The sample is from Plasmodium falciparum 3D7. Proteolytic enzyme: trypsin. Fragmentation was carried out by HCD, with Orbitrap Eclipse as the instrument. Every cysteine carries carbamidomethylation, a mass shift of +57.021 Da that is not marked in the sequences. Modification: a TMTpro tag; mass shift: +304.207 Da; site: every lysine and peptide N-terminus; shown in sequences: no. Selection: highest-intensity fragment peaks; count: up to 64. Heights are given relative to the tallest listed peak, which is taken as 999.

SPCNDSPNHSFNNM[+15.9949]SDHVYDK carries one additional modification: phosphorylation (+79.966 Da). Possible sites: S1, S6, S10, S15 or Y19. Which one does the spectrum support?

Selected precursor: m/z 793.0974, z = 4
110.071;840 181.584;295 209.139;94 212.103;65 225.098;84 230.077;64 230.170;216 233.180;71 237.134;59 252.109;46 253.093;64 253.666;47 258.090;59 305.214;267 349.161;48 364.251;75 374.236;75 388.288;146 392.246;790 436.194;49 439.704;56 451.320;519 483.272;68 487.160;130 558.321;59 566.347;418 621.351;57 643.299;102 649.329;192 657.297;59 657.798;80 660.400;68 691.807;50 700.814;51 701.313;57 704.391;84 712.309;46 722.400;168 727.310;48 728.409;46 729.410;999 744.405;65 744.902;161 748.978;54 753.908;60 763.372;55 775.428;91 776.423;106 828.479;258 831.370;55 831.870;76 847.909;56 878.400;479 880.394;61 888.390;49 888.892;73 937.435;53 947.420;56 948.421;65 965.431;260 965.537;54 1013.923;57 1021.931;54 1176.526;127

y5++ at 483.272, y3 at 729.410 and y4 at 828.479 can be matched with the modification on S15, but not with it on Y19. The fragment evidence, b10++ at 700.814, b12++ at 831.370 and b13++ at 888.390, agrees with S15 but not with S10. Ion(s) b9++ at 657.297, b6 at 965.431 and b8 at 1176.526: match for S15, no match for S6. site: S15 | peptide: SPCNDSPNHSFNNM[+15.9949]S[+79.9663]DHVYDK.

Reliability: highly likely
Matched peaks: 110.07 imm(H), 209.14 int. HV-CO, 212.10 int. PN, 225.10 int. HS, 230.08 int. ND, 237.13 int. HV, 252.11 int. NH, 253.09 int. DH, 258.09 int. PC, 305.21 tag ion, 349.16 int. PNH, 364.25 a1, 392.25 b1, 436.19 int. SPNH, 451.32 y1, 483.27 y5++, 487.16 int. PCND, 566.35 y2, 649.33 b3, 657.30 b9++, 657.80 b9++ M+1, 691.81 b10-H2O++, 700.81 b10++, 701.31 b10++ M+1, 729.41 y3, 763.37 b4, 828.48 y4, 831.37 b12++, 831.87 b12++ M+1, 878.40 b5, 888.39 b13++, 888.89 b13++ M+1, 937.44 a6, 947.42 b6-H2O, 948.42 b6-H2O M+1, 965.43 b6, 965.54 y5, 1176.53 b8